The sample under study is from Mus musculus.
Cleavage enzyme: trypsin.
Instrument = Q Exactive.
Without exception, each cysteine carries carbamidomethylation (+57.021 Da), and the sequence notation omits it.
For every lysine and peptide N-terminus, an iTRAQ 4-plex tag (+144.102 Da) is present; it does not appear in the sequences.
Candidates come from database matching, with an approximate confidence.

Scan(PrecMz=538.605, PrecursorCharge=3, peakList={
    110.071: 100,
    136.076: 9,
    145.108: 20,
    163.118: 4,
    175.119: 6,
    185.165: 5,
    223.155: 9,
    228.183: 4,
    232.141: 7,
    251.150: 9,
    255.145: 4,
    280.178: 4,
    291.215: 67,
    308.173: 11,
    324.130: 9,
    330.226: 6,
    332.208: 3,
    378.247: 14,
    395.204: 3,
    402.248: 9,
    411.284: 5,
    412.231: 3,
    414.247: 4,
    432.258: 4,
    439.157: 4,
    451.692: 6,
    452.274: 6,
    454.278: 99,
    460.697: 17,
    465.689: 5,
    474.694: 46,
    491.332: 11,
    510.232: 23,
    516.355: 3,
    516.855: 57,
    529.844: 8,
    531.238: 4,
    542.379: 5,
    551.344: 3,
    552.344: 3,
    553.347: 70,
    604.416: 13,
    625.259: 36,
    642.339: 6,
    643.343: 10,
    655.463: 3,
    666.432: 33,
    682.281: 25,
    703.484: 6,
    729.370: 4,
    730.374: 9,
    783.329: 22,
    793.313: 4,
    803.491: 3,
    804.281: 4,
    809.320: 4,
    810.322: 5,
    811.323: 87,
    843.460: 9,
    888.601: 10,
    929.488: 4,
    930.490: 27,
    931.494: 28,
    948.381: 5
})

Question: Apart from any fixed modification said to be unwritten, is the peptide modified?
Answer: Modifications to report: none.

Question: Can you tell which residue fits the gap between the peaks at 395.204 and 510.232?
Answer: That is a gap of 115.028, so it matches aspartate (D) (residue mass 115.027).

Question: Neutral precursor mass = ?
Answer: Take the m/z, subtract 1.00728, multiply what remains by 3, and you get 1612.793 Da.

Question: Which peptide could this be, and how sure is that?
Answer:
#1 YSDDGEHLVYK (99%)

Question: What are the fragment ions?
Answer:
- 110.071: immonium H
- 136.076: immonium Y
- 145.108: tag ion
- 223.155: internal-HL-CO
- 251.150: internal-HL
- 280.178: a1
- 291.215: y1
- 308.173: b1
- 324.130: internal-GEH
- 395.204: b2
- 402.248: y5^2+
- 439.157: internal-DGEH
- 454.278: y2
- 465.689: b7-H2O^2+
- 474.694: b7^2+
- 510.232: b3
- 531.238: b8^2+
- 553.347: y3
- 625.259: b4
- 666.432: y4
- 682.281: b5
- 783.329: a6
- 793.313: b6-H2O
- 803.491: y5
- 811.323: b6
- 948.381: b7